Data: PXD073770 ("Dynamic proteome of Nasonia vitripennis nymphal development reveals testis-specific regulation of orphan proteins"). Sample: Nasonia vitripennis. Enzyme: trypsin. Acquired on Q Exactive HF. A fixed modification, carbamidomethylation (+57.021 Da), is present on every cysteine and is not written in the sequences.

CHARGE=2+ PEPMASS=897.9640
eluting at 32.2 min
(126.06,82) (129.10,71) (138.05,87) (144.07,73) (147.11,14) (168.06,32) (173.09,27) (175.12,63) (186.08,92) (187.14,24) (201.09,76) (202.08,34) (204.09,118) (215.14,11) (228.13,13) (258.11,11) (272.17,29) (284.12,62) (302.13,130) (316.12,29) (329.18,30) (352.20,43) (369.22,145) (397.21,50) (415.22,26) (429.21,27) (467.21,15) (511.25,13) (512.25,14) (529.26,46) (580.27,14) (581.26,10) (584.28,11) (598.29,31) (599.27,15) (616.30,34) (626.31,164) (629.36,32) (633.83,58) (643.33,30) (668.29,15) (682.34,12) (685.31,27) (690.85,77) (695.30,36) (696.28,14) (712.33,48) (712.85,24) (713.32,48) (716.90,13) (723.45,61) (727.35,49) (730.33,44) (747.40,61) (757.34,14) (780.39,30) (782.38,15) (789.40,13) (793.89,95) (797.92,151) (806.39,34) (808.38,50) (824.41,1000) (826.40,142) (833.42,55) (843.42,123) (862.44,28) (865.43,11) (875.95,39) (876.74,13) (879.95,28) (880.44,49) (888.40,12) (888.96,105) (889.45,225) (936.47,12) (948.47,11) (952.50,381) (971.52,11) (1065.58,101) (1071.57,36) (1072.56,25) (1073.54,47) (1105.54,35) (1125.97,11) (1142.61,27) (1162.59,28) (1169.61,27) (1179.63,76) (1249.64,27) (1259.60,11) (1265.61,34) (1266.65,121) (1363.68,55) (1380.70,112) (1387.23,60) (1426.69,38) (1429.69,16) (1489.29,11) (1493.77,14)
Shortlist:
1. AETLNSNIKPTPCPPR, probability 0.99
Mods: only the fixed ones; Chemical formula: C76H127N23O25S; Calculated monoisotopic mass: 1793.9094 Da; Cleavages seen: 15 of 15; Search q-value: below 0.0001; Source protein: Bee-milk protein (100123792, A0A7M7GGZ9); Organism: Nasonia vitripennis; Residues whose order the peaks leave open: none
Annotation:
- 173.09: a2
- 175.12: y1
- 187.14: int. TL-CO
- 201.09: b2
- 202.08: int. NS
- 215.14: int. TL
- 228.13: int. LN
- 272.17: y2
- 284.12: b3-H2O
- 302.13: b3
- 316.12: int. NSN
- 329.18: int. TLN
- 352.20: y3-NH3
- 369.22: y3
- 397.21: b4-H2O
- 415.22: b4
- 429.21: int. LNSN
- 511.25: b5-H2O
- 529.26: b5
- 599.27: b6-NH3
- 616.30: b6
- 626.31: y5
- 633.83: b12++
- 682.34: y12-NH3++
- 690.85: y12++
- 712.33: b7-H2O
- 727.35: y6
- 730.33: b7
- 747.40: y13++
- 789.40: y14-NH3++
- 797.92: y14++
- 806.39: y7-H2O
- 824.41: y7
- 826.40: b8-NH3
- 843.42: b8
- 862.44: y15++
- 888.96: prec-H2O++
- 889.45: prec-NH3++
- 952.50: y8
- 971.52: b9
- 1065.58: y9
- 1162.59: y10-NH3
- 1169.61: b11
- 1179.63: y10
- 1249.64: b12-NH3
- 1363.68: y12-NH3
- 1380.70: y12
- 1426.69: b13